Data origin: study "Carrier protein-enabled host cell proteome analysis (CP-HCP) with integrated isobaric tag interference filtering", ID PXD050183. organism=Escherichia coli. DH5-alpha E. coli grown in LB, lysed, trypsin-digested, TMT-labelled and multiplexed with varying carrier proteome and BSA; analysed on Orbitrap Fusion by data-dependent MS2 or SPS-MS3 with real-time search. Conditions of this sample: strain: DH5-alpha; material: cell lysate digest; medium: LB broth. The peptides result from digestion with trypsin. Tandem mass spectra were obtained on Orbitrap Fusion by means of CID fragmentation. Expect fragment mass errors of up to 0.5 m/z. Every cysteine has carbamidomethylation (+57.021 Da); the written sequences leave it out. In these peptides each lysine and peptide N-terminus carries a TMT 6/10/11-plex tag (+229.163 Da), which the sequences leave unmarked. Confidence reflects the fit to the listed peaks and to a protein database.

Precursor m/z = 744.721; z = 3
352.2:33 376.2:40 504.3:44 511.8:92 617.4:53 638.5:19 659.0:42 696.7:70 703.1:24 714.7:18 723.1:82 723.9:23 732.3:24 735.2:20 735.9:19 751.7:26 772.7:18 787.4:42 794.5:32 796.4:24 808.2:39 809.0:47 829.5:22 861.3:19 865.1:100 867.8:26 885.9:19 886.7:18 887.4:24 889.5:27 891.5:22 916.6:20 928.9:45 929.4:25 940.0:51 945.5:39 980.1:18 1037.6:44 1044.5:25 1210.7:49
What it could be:
1) SRDDFGDMYEGLLQK (prob. 99%)
PTMs: only the fixed ones | Calculated mass: 2231.1298 Da | Explained intensity: 53% | Bonds covered: 8 of 14 | Species: Escherichia coli | Residues whose order the peaks leave open: S1-D4, F5-D7, M8-Y9
Marked peaks: 352.2 [b4 2+]; 376.2 [y1]; 504.3 [y2]; 511.8 [b7 2+]; 617.4 [y3]; 659.0 [b9 2+]; 714.7 [b10-NH3 2+ or b10-H2O 2+]; 723.1 [b10 2+]; 751.7 [b11 2+]; 787.4 [y5]; 808.2 [b12 2+]; 865.1 [b13 2+]; 889.5 [b6-H2O]; 916.6 [y6]; 928.9 [b14 2+]; 1210.7 [y8]